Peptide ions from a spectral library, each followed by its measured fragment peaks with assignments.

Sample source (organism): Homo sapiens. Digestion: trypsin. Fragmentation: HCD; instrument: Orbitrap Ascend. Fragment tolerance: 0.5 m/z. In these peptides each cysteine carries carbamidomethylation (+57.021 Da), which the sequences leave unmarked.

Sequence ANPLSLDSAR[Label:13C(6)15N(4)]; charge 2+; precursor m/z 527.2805
183.10 ... 3%
185.11 ... 5% "y1"
186.06 ... 2%
199.14 ... 18%
200.17 ... 3%
211.08 ... 2%
227.10 ... 8%
232.08 ... 5%
246.07 ... 4%
253.05 ... 2%
254.08 ... 3%
343.03 ... 3%
345.14 ... 3%
425.76 ... 2%
434.73 ... 5%
469.40 ... 5%
495.99 ... 2%
504.91 ... 21%
518.39 ... 3% "prec-H2O++"
561.45 ... 24%
571.35 ... 3% "y5"
631.53 ... 4%
632.58 ... 3%
641.48 ... 31% "y6-NH3"
642.28 ... 4%
658.36 ... 12% "y6"
668.10 ... 4%
669.29 ... 3%
677.07 ... 100%
678.00 ... 10%
684.36 ... 11%
685.32 ... 2%
733.62 ... 15%
771.51 ... 4% "y7"
800.50 ... 2%
801.42 ... 4%
868.55 ... 7% "y8"
916.51 ... 8%
919.50 ... 3%
990.56 ... 6%
Est. probability: 99%

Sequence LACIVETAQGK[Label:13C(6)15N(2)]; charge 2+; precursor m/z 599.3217
129.10 ... 19%
133.09 ... 22%
137.16 ... 21% "y1-H2O"
157.05 ... 14% "a2"
185.07 ... 22% "b2"
212.15 ... 38% "y2"
246.09 ... 24%
254.14 ... 18%
313.13 ... 25%
323.18 ... 16% "y3-NH3"
340.17 ... 17% "y3"
342.07 ... 55%
345.17 ... 35% "b3"
370.18 ... 26%
388.18 ... 20%
411.19 ... 15% "y4"
413.20 ... 18%
427.22 ... 100% "y8++"
430.44 ... 14%
498.09 ... 16%
512.32 ... 19% "y5"
520.30 ... 16%
536.25 ... 19%
563.23 ... 22%
581.38 ... 77%
590.51 ... 40% "prec-H2O++"
641.35 ... 27% "y6"
649.40 ... 38%
740.44 ... 88% "y7"
812.48 ... 58%
853.56 ... 38% "y8"
867.47 ... 16%
868.52 ... 25%
911.52 ... 28%
914.62 ... 21%
955.57 ... 18%
970.53 ... 25%
1013.61 ... 37% "y9"
1069.64 ... 48%
1084.54 ... 21% "y10"
Est. probability: 99%

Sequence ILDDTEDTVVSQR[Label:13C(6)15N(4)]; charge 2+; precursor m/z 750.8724
136.02 ... 16%
175.09 ... 12%
185.07 ... 8% "y1"
199.11 ... 40% "a2"
227.18 ... 16% "b2"
279.12 ... 12%
312.15 ... 16%
313.11 ... 7%
314.06 ... 10%
332.14 ... 7%
344.13 ... 9%
354.94 ... 11%
400.23 ... 28% "y3"
411.21 ... 17%
412.30 ... 9%
427.04 ... 16%
482.79 ... 8%
499.33 ... 24% "y4"
519.11 ... 8%
537.34 ... 8%
640.43 ... 10%
650.46 ... 12%
699.42 ... 33% "y6"
708.44 ... 14%
709.59 ... 23%
765.55 ... 29%
766.44 ... 20%
814.57 ... 28% "y7"
852.55 ... 25%
853.52 ... 30%
888.65 ... 8%
943.57 ... 33% "y8"
982.40 ... 8%
1044.60 ... 28% "y9"
1045.58 ... 7% "y9 iso1"
1097.55 ... 8%
1159.59 ... 25% "y10"
1256.53 ... 9% "y11-H2O"
1274.60 ... 100% "y11"
1387.63 ... 15% "y12"
Est. probability: 99%